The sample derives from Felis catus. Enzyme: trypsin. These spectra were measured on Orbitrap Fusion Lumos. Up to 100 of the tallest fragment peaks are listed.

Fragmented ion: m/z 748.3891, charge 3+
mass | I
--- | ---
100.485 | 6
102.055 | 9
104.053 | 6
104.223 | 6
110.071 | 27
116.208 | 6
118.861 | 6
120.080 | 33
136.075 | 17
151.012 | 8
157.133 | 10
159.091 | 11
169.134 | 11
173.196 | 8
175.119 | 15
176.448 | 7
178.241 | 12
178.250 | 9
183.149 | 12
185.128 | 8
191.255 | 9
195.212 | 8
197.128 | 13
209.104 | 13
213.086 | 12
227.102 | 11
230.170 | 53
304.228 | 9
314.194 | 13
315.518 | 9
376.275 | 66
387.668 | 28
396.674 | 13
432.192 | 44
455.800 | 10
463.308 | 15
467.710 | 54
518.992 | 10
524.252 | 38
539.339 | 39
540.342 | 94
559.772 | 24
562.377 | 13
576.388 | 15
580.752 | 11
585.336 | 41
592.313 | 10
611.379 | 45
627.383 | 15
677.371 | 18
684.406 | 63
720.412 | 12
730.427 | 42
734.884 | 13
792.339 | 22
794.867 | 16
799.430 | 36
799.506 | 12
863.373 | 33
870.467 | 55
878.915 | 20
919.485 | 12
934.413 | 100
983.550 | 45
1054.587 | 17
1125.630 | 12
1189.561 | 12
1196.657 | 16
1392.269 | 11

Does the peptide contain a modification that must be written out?
Yep: a TMT 6/10/11-plex tag on the N-terminus and carbamidomethylation on C3.

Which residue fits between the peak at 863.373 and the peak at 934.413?
The observed gap, 71.040, agrees with the residue mass of alanine (A), 71.037.

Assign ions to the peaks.
y1: 175.119
y5: 585.336
y6: 684.406
y7: 799.430
y8: 870.467
y9: 983.550
y10: 1054.587
y11: 1125.630
y12: 1196.657
b5: 792.339
b6: 863.373
b7: 934.413
b10: 1189.561
imm E: 102.055
cleaved tag: 230.170

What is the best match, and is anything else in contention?
(+229.16)-GEC(+57.02)SEAALAAALADVPELAR
P(correct): 99%

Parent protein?
1,4-alpha-glucan-branching enzyme (GBE1, Q6T308), residues 8 to 27.

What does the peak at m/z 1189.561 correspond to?
m/z 1189.561 is identified as b10, representing the first 10 residues (GECSEAALAA), charge 1+.